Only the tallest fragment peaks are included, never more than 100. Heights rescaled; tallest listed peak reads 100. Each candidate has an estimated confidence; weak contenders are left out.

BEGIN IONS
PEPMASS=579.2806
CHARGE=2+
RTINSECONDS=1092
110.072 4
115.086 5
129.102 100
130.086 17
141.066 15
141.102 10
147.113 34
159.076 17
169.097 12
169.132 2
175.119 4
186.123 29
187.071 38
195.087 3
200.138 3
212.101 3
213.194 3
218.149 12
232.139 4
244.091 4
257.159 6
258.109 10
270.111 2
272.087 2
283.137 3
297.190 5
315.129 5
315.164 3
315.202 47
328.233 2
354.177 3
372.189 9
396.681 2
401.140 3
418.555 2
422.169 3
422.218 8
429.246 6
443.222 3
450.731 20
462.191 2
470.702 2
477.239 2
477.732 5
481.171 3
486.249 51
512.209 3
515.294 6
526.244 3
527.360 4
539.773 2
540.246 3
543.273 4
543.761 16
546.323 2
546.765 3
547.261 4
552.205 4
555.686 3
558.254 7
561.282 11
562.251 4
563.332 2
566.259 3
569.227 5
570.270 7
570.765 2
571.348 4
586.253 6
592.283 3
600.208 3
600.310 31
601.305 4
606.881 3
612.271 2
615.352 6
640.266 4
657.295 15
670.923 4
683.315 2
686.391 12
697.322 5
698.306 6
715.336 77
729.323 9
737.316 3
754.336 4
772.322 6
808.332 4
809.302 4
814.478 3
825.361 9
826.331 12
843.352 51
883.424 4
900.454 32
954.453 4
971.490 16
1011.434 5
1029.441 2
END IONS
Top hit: ADAGKDGNNPAK
Match probability: 0.99
Modified residues: none
Elemental formula: C46H76N16O19
Monoisotopic mass: 1156.5473 Da
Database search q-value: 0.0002
Source protein: High mobility group nucleosome-binding domain-containing protein 4 (HMGN4, O00479)
Location: 60-71
Observed mass: 1156.547 Da
Stretches of unproven order: G7-N8
Assigned peaks: 129.102 (y1-H2O), 130.086 (y1-NH3), 141.102 (int(PA-CO)), 147.113 (y1), 159.076 (a2), 169.097 (int(PA)), 186.123 (int(GK)), 187.071 (b2), 200.138 (y2-H2O), 212.101 (int(NP)), 218.149 (y2), 244.091 (int(DAG)), 257.159 (int(AGK)), 258.109 (b3), 297.190 (y3-H2O), 315.129 (b4), 315.202 (y3), 372.189 (int(DAGK)), 401.140 (int(DGNN)), 422.218 (y8++), 429.246 (y4), 443.222 (b5), 450.731 (y9++), 462.191 (b10-NH3++), 477.239 (y10-H2O++), 477.732 (y10-NH3++), 486.249 (y10++), 540.246 (b6-H2O), 543.761 (y11++), 558.254 (b6), 570.270 (precursor-H2O++), 570.765 (precursor-NH3++), 600.310 (y6), 697.322 (y7-H2O), 698.306 (y7-NH3), 715.336 (y7), 729.323 (b8), 826.331 (b9-NH3), 843.352 (b9), 883.424 (y9-NH3), 900.454 (y9), 954.453 (y10-NH3), 971.490 (y10)

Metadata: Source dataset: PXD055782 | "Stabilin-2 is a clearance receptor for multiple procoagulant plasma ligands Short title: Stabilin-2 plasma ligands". The origin of the sample is Homo sapiens. Recorded for this sample: material: cultured cells incubated with human plasma; treatment: human plasma and biotin (TurboID proximity labeling); extract: streptavidin pull-down of biotinylated proteins. Proteolysis was carried out with trypsin. Tandem mass spectra were obtained on Q Exactive by means of HCD fragmentation.